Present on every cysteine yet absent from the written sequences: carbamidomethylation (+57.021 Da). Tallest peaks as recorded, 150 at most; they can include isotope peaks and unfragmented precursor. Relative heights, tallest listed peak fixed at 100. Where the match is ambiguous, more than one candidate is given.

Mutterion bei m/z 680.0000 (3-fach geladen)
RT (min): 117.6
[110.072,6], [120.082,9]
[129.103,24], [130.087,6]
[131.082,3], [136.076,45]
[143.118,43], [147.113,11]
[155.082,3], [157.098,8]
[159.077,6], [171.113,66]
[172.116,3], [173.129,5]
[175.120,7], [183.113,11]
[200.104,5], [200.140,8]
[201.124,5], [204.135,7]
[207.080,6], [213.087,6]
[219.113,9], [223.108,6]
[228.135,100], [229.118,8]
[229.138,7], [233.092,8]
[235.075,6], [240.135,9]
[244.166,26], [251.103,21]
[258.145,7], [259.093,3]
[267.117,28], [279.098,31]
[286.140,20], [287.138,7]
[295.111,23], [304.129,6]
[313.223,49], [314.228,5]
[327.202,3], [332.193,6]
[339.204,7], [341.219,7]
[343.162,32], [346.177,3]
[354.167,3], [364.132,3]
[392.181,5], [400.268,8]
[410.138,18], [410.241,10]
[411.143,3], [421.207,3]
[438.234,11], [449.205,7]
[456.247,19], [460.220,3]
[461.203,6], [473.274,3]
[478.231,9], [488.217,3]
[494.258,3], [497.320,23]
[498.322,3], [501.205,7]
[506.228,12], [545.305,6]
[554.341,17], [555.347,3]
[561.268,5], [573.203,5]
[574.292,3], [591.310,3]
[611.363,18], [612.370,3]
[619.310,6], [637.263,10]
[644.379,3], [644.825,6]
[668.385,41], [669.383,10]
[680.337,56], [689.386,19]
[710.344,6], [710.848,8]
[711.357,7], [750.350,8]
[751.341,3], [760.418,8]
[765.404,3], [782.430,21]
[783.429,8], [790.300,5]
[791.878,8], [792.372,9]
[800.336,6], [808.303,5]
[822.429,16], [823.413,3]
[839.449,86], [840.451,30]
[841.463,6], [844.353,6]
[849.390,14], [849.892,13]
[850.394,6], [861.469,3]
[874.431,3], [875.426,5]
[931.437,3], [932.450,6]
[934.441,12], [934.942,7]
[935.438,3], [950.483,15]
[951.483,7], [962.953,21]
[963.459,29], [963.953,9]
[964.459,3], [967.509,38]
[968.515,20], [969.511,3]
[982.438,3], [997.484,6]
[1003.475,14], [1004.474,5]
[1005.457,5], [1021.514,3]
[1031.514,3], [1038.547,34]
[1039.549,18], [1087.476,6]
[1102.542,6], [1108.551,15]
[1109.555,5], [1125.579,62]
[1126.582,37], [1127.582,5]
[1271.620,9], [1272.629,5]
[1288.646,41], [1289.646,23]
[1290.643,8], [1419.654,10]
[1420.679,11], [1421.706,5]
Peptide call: LGGLDYMYSAQGNGGGPPRK
Reliability: 99%
Chemical formula: C88H136N26O28S
Calculated mass: 2036.9738 Da
Cleavages seen: 18 of 19
Taxon: Homo sapiens
Order taken from the database: P18-R19
Peak identities:
- 129.103: y1-H2O
- 130.087: y1-NH3
- 131.082: internal SA-CO
- 136.076: imm(Y)
- 143.118: a2
- 147.113: y1
- 155.082: internal GP
- 159.077: internal SA
- 171.113: b2
- 172.116: b2 M+1
- 200.104: internal AQ
- 200.140: a3
- 201.124: internal LD-CO
- 223.108: internal YS-CO
- 228.135: b3
- 229.118: internal LD
- 229.138: b3 M+1
- 233.092: internal YS-H2O
- 251.103: internal YS
- 267.117: internal YM-CO
- 279.098: internal DY
- 286.140: internal GLD
- 287.138: internal SAQ
- 295.111: internal YM
- 313.223: a4
- 314.228: a4 M+1
- 341.219: b4
- 343.162: internal GGLD
- 392.181: internal LDY
- 400.268: y3
- 410.138: internal DYM
- 411.143: internal DYM M+1
- 438.234: b5-H2O
- 449.205: internal GLDY
- 456.247: b5
- 497.320: y4
- 498.322: y4 M+1
- 554.341: y5
- 555.347: y5 M+1
- 573.203: internal DYMY
- 591.310: a6
- 611.363: y6
- 612.370: y6 M+1
- 619.310: b6
- 644.825: y13^2+
- 668.385: y7
- 669.383: y7 M+1
- 710.344: y14^2+
- 710.848: y14^2+ M+1
- 750.350: b7
- 765.404: y8-NH3
- 782.430: y8
- 783.429: y8 M+1
- 791.878: y15^2+
- 822.429: y9-NH3
- 839.449: y9
- 840.451: y9 M+1
- 849.390: y16^2+
- 849.892: y16^2+ M+1
- 850.394: y16^2+ M+2
- 934.441: y18^2+
- 934.942: y18^2+ M+1
- 935.438: y18^2+ M+2
- 950.483: y10-NH3
- 951.483: y10-NH3 M+1
- 962.953: y19^2+
- 963.459: y19^2+ M+1
- 963.953: y19^2+ M+2
- 964.459: y19^2+ M+3
- 967.509: y10
- 968.515: y10 M+1
- 969.511: y10 M+2
- 982.438: b9-H2O
- 1021.514: y11-NH3
- 1038.547: y11
- 1039.549: y11 M+1
- 1108.551: y12-NH3
- 1109.555: y12-NH3 M+1
- 1125.579: y12
- 1126.582: y12 M+1
- 1127.582: y12 M+2
- 1271.620: y13-NH3
- 1272.629: y13-NH3 M+1
- 1288.646: y13
- 1289.646: y13 M+1
- 1290.643: y13 M+2

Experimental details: In terms of species, the sample is from Homo sapiens. Experimental condition: strain: HEK293T; material: cells; method: Q Exactive, data-dependent MS/MS. Protease used: trypsin. The data were collected using HCD fragmentation.